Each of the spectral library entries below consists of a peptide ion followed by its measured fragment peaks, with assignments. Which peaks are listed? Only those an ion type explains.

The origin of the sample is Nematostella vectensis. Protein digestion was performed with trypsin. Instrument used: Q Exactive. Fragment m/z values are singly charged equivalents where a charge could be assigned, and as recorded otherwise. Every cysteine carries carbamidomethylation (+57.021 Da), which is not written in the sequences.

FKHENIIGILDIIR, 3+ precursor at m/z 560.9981
<pre>
mz:120.08; I:15; annotation:imm. F
mz:143.12; I:8; annotation:int. IG-CO
mz:171.11; I:4; annotation:int. IG
mz:175.12; I:11; annotation:y1
mz:199.18; I:4; annotation:int. II-CO
mz:201.12; I:2; annotation:int. LD-CO
mz:227.18; I:2; annotation:int. II
mz:229.12; I:3; annotation:int. LD
mz:267.11; I:3; annotation:int. HE
mz:271.18; I:4; annotation:y2-NH3
mz:276.17; I:2; annotation:b2
mz:284.20; I:2; annotation:int. IIG
mz:288.20; I:6; annotation:y2
mz:342.20; I:2; annotation:int. ILD
mz:363.14; I:1; annotation:int. HEN-H2O
mz:381.15; I:3; annotation:int. HEN
mz:395.22; I:1; annotation:b3-H2O
mz:399.22; I:3; annotation:int. GILD
mz:401.29; I:24; annotation:y3
mz:413.23; I:1; annotation:b3
mz:494.23; I:4; annotation:int. HENI
mz:499.29; I:1; annotation:y4-NH3
mz:516.31; I:38; annotation:y4
mz:542.27; I:2; annotation:b4
mz:629.40; I:47; annotation:y5
mz:639.29; I:5; annotation:b5-NH3
mz:656.31; I:10; annotation:b5
mz:741.40; I:37; annotation:a6
mz:751.39; I:2; annotation:b6-H2O
mz:752.37; I:13; annotation:b6-NH3
mz:769.40; I:42; annotation:b6
mz:782.48; I:1; annotation:y7-NH3
mz:799.50; I:100; annotation:y7
mz:854.49; I:25; annotation:a7
mz:882.48; I:7; annotation:b7
mz:911.51; I:7; annotation:a8
mz:912.59; I:12; annotation:y8
mz:939.50; I:20; annotation:b8
mz:1024.60; I:4; annotation:a9
mz:1052.58; I:9; annotation:b9
</pre>
Confidence: high

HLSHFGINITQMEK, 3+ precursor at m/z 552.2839
<pre>
mz:120.08; I:79; annotation:imm. F
mz:129.10; I:45; annotation:y1-H2O
mz:130.09; I:21; annotation:y1-NH3
mz:147.11; I:25; annotation:y1
mz:200.14; I:13; annotation:int. IN-CO
mz:223.16; I:13; annotation:a2
mz:225.10; I:8; annotation:int. SH
mz:228.13; I:12; annotation:int. IN
mz:230.11; I:9; annotation:int. TQ
mz:238.12; I:12; annotation:b4^2+
mz:251.15; I:25; annotation:b2
mz:258.14; I:11; annotation:y2-H2O
mz:276.16; I:7; annotation:y2
mz:338.18; I:6; annotation:b3
mz:396.71; I:9; annotation:b7^2+
mz:407.19; I:11; annotation:y3
mz:447.25; I:10; annotation:a4
mz:457.23; I:11; annotation:b4-H2O
mz:475.24; I:39; annotation:b4
mz:518.23; I:6; annotation:y4-NH3
mz:535.25; I:10; annotation:y4
mz:622.31; I:23; annotation:b5
mz:636.30; I:35; annotation:y5
mz:679.33; I:100; annotation:b6
mz:749.38; I:19; annotation:y6
mz:759.38; I:6; annotation:y13^2+
mz:863.43; I:42; annotation:y7
mz:906.46; I:65; annotation:b8
mz:991.54; I:18; annotation:a9
mz:1019.54; I:11; annotation:b9
mz:1033.53; I:14; annotation:y9
mz:1248.64; I:8; annotation:b11
mz:1654.83; I:27; annotation:precursor
</pre>
Confidence: high

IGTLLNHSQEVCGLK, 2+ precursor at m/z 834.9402
<pre>
mz:129.10; I:100; annotation:y1-H2O
mz:130.09; I:31; annotation:y1-NH3
mz:147.11; I:49; annotation:y1
mz:216.10; I:11; annotation:int. SQ
mz:242.19; I:7; annotation:y2-H2O
mz:254.15; I:34; annotation:b3-H2O
mz:260.20; I:10; annotation:y2
mz:272.16; I:60; annotation:b3
mz:317.22; I:30; annotation:y3
mz:357.25; I:28; annotation:a4
mz:367.24; I:12; annotation:b4-H2O
mz:385.25; I:23; annotation:b4
mz:477.25; I:53; annotation:y4
mz:576.32; I:22; annotation:y5
mz:586.28; I:8; annotation:y10^2+
mz:642.83; I:12; annotation:y11^2+
mz:705.36; I:6; annotation:y6
mz:749.43; I:13; annotation:b7
mz:769.89; I:10; annotation:y14-NH3^2+
mz:920.45; I:52; annotation:y8
mz:1057.51; I:52; annotation:y9
mz:1093.56; I:12; annotation:b10
mz:1171.55; I:72; annotation:y10
mz:1192.64; I:9; annotation:b11
mz:1284.63; I:19; annotation:y11
mz:1555.79; I:18; annotation:y14
</pre>
Confidence: high

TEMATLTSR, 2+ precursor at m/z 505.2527
<pre>
mz:74.06; I:16; annotation:a1
mz:84.04; I:8; annotation:imm. E-H2O
mz:86.10; I:36; annotation:imm. L/I
mz:102.06; I:11; annotation:imm. E
mz:104.05; I:11; annotation:imm. M
mz:158.09; I:3; annotation:y1-NH3
mz:175.09; I:3; annotation:int. MA-CO
mz:175.12; I:13; annotation:y1
mz:203.09; I:6; annotation:int. MA
mz:203.10; I:92; annotation:a2
mz:213.09; I:3; annotation:b2-H2O
mz:215.14; I:4; annotation:int. TL
mz:231.10; I:100; annotation:b2
mz:262.15; I:2; annotation:y2
mz:362.14; I:5; annotation:b3
mz:363.20; I:11; annotation:y3
mz:381.20; I:5; annotation:y7-H2O^2+
mz:381.70; I:2; annotation:y7-NH3^2+
mz:476.28; I:9; annotation:y4
mz:577.33; I:38; annotation:y5
mz:648.37; I:47; annotation:y6
mz:779.41; I:69; annotation:y7
</pre>
Confidence: high

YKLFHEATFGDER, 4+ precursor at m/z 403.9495
<pre>
mz:120.08; I:100; annotation:imm. F
mz:136.08; I:27; annotation:imm. Y
mz:158.09; I:6; annotation:y1-NH3
mz:175.12; I:36; annotation:y1
mz:286.15; I:10; annotation:y2-H2O
mz:292.16; I:4; annotation:b2
mz:304.16; I:49; annotation:y2
mz:398.22; I:5; annotation:int. LFH
mz:409.71; I:4; annotation:b6^2+
mz:419.19; I:13; annotation:y3
mz:476.21; I:18; annotation:y4
mz:889.46; I:9; annotation:b7
mz:972.49; I:9; annotation:b8-H2O
mz:990.50; I:9; annotation:b8
</pre>
Confidence: high